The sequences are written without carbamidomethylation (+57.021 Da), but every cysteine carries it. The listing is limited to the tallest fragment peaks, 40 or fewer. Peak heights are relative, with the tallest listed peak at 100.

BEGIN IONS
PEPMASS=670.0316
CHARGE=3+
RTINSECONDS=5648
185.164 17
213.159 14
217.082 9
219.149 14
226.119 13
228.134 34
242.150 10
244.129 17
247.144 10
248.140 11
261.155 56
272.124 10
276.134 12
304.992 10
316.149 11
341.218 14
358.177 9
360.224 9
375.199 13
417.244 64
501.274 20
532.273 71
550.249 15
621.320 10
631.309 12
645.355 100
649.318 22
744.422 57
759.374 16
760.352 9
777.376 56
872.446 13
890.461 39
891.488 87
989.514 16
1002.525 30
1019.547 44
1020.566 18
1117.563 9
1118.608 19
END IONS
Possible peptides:
* LGYSEVQLVQFVIDGVNK | almost certain
PTMs: none | Calculated mass: 2007.0677 Da | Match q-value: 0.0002 | Precursor neutral mass: 2007.073 Da
Peak annotations:
  645.355 y6
  891.488 y8
  532.273 y5
  417.244 y4
  744.422 y7
  261.155 y2
  777.376 b7
  1019.547 y9
  890.461 b8
  228.134 internal VQ
  1002.525 y9-NH3
  649.318 b6
  501.274 y9-H2O++
  1118.608 y10
  244.129 y2-NH3
  185.164 internal LV-CO
  550.249 b5
  341.218 internal VQL
  219.149 internal FV-CO
  213.159 internal LV
  375.199 internal VQF
  872.446 b8-H2O
  276.134 internal QF
  631.309 b6-H2O
  316.149 internal SEV
  248.140 internal QF-CO
  621.320 a6
  247.144 internal FV
  272.124 internal DGV
  242.150 internal QL
  360.224 y3
  217.082 internal SE
  760.352 b7-NH3

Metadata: The digestion used trypsin. Fragmentation: HCD; instrument: Q Exactive HF-X.